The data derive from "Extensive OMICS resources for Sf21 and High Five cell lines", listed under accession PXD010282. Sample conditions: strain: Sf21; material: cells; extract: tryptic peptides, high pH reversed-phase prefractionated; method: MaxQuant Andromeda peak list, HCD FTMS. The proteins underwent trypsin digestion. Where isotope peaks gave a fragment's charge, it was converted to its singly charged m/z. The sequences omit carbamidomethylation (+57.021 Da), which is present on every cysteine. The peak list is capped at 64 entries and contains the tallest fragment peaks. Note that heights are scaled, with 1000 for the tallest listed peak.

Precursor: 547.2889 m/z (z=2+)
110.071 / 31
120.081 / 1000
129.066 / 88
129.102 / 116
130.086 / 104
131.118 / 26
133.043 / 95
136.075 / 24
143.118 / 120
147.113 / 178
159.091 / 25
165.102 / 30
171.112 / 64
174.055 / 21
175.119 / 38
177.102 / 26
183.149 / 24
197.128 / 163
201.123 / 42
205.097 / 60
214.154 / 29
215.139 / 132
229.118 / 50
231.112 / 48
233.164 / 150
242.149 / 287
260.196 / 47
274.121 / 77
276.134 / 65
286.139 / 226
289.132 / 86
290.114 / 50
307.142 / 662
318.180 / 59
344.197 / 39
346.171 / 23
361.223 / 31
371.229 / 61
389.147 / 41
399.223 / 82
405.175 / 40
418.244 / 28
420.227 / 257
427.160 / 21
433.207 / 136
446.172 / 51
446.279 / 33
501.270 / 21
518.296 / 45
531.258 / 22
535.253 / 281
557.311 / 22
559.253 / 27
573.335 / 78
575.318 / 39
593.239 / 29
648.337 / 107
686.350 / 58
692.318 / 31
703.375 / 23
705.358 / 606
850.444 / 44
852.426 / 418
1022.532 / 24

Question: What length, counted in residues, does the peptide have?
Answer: It has 10 residues.

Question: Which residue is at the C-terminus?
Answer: The residue is lysine (K).

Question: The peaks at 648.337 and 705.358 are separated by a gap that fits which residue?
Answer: That is a gap of 57.021, so it matches glycine (G) (residue mass 57.021).

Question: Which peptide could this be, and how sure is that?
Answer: AGLFGIDLCK (prob. 99%)

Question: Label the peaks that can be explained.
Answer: F immonium = 120.081, b2 = 129.066, y1-18 = 129.102, y1-17 = 130.086, C(cam) immonium = 133.043, internal GL-28 = 143.118, y1 = 147.113, internal GL = 171.112, internal FG-28 = 177.102, internal ID-28 = 201.123, internal FG = 205.097, a3 = 214.154, internal ID = 229.118, b3 = 242.149, internal LC = 274.121, internal GID = 286.139, y2-18 = 289.132, y2-17 = 290.114, y2 = 307.142, internal GLF = 318.180, internal DLC = 389.147, internal GIDL = 399.223, y3 = 420.227, internal FGID = 433.207, y4 = 535.253, y5 = 648.337, y6 = 705.358, y7 = 852.426, y9 = 1022.532

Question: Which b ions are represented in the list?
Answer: b2 and b3.